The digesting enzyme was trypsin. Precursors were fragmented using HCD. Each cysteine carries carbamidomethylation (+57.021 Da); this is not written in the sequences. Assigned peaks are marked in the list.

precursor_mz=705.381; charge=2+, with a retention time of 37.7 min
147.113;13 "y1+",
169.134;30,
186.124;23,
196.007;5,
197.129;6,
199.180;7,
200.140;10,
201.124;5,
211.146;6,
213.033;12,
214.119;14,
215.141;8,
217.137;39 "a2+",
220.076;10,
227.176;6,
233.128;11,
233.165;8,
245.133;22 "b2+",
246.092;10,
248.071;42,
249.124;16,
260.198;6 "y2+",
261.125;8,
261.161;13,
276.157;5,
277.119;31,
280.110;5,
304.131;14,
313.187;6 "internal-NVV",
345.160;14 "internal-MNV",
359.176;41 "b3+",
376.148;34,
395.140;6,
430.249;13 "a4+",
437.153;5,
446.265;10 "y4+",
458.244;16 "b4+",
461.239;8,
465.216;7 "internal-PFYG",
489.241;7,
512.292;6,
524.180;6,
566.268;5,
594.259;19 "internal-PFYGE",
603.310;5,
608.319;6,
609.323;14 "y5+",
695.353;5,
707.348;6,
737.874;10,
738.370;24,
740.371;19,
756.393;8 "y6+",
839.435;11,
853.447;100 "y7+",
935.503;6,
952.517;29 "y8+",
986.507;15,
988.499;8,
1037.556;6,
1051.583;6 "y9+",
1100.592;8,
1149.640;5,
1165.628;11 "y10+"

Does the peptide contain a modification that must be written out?
The answer is no.

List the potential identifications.
  LMNVVPFYGELK	99%
Probably mixed in: SCFEIPYDIFVHNNVEK [z=3] - 248.071 b2+ | 276.157 y2+ | 395.140 b3+ | 524.180 b4+ | 603.310 y5+ | 740.371 y6+ | 839.435 y7+ | 986.507 y8+